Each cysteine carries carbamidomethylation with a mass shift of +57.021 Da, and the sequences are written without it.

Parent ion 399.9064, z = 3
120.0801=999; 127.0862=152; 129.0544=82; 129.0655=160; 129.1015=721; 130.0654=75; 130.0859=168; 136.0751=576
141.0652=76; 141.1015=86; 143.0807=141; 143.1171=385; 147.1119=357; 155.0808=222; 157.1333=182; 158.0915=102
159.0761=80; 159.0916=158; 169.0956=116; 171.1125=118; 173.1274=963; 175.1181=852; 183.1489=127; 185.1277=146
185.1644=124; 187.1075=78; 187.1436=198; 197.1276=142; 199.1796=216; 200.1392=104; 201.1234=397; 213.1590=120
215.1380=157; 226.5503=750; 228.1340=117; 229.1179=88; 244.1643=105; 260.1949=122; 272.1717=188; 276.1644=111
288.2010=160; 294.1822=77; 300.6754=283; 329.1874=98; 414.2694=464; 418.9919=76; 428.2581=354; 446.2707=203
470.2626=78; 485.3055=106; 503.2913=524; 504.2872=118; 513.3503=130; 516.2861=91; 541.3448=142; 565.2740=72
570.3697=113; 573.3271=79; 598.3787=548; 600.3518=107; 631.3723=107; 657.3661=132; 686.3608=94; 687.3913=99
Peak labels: 175.1181: y1 +R | 276.1644: y2 +T | 446.2707: y4 +GL | 503.2913: y5 +G | 600.3518: y6 +P | 300.6754: y6(2+) | 657.3661: y7 +G | 329.1874: y7(2+) | 428.2581: b4 | 541.3448: b5 +L | 158.0915: y1-NH3 | 127.0862: b2-NH3(2+) | 513.3503: a5 | 228.1340: internal-GGL
Matches:
#1 RLSALGPGGLTR (90%)
Mass error: -1.3 ppm
Backbone bonds with an ion: 7 of 11
Order not shown by the fragments: R1-A4, G9-L10

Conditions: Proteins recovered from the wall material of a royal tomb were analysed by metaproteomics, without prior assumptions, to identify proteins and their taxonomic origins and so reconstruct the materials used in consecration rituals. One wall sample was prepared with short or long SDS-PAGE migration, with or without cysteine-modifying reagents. Sample conditions: material: tomb wall material. The protease used was trypsin. Instrument for these spectra: Orbitrap Exploris 480.